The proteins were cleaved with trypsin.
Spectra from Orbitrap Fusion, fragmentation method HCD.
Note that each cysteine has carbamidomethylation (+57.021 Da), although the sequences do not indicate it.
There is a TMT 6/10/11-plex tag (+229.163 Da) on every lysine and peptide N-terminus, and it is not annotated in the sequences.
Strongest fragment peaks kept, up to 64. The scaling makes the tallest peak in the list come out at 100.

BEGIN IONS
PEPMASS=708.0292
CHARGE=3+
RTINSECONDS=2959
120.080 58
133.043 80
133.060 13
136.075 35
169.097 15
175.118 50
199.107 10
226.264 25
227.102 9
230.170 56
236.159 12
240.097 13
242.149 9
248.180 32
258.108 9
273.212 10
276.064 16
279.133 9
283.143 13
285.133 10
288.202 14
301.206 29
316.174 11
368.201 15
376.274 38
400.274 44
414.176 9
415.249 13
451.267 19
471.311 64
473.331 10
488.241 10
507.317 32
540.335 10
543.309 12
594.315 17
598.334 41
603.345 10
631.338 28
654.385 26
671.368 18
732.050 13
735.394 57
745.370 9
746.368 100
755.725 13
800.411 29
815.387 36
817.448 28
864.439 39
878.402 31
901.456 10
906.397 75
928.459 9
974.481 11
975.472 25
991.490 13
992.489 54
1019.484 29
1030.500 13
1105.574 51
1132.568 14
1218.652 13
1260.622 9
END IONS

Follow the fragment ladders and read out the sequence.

In neutral form, the 3+ precursor at m/z 708.0292 has a mass of 2121.066 Da.

y series | from C-terminus | start H2O + H+ (19.018):
y1 376.274: +357.256 = K(+229.16)
y2 507.317: +131.043 = M
y3 654.385: +147.068 = F
y4 817.448: +163.063 = Y
Last y -> MH+ (whole peptide): 1304.63 = a gap, not read here

b ladder (N-terminus first), start = proton (1.007):
b1 301.206: +300.199 = A with the terminal +229.16
b2 415.249: +114.043 = N
b3 543.309: +128.060 = Q
b4 671.368: +128.059 = Q
b5 800.411: +129.043 = E
b6 901.456: +101.045 = T
b7 1030.500: +129.044 = E

Joining the ladders at b 1030.500 and y 817.448: 275.13 = maybe F + Q; order not shown

So far the sequence reads ANQQETE<275.13>YFMK, with masses in place of the unread parts.

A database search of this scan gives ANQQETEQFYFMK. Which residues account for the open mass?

275.13 Da is QF, whose residues add up to 275.127.
The whole peptide comes to 2121.061 Da, against 2121.066 measured.

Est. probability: 0.99
Assigned peaks:
- 376.274: y1+
- 507.317: y2+
- 654.385: y3+
- 817.448: y4+
- 301.206: b1+
- 415.249: b2+
- 543.309: b3+
- 671.368: b4+
- 800.411: b5+
- 901.456: b6+
- 1030.500: b7+
- 273.212: a1+
- 120.080: immonium F
- 136.075: immonium Y
- 230.170: whole tag